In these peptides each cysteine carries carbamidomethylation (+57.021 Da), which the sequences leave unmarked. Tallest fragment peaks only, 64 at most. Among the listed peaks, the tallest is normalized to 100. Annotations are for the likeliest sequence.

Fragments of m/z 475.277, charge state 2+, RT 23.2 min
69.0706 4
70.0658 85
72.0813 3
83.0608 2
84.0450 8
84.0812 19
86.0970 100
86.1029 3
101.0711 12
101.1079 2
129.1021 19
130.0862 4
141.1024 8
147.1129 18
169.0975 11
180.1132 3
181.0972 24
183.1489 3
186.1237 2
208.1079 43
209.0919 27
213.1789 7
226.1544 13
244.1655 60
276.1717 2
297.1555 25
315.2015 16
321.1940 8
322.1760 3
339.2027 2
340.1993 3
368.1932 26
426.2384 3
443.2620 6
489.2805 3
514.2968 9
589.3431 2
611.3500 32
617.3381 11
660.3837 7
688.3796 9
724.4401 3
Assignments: 147.1129 y1, 244.1655 y2, 315.2015 y3, 443.2620 y4, 514.2968 y5, 611.3500 y6, 724.4401 y7, 339.2027 b3, 129.1021 y1-H2O, 130.0862 y1-NH3, 226.1544 y2-H2O, 426.2384 y4-NH3, 208.1079 b2-H2O, 209.0919 b2-NH3, 321.1940 b3-H2O, 322.1760 b3-NH3, 489.2805 b5-H2O, 617.3381 b6-H2O, 688.3796 b7-H2O, 101.0711 a1, 141.1024 PA-CO internal, 169.0975 PA internal, 297.1555 PAQ internal, 368.1932 PAQA internal, 70.0658 imm(P), 84.0450 imm(Q-NH3), 84.0812 imm(K-NH3), 86.0970 imm(L/I), 101.1079 imm(K)
Match: QPIPAQAPK
Posterior probability: 0.99
Mods: none
Chemical formula: C43H72N12O12
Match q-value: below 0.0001
Stretches of unproven order: Q1-P2

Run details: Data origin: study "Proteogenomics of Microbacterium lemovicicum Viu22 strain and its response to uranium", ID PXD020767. Species sampled: Microbacterium sp. LEw-1055. Sample details: strain: Viu22. Protein cleavage by trypsin. Acquired on Q Exactive HF.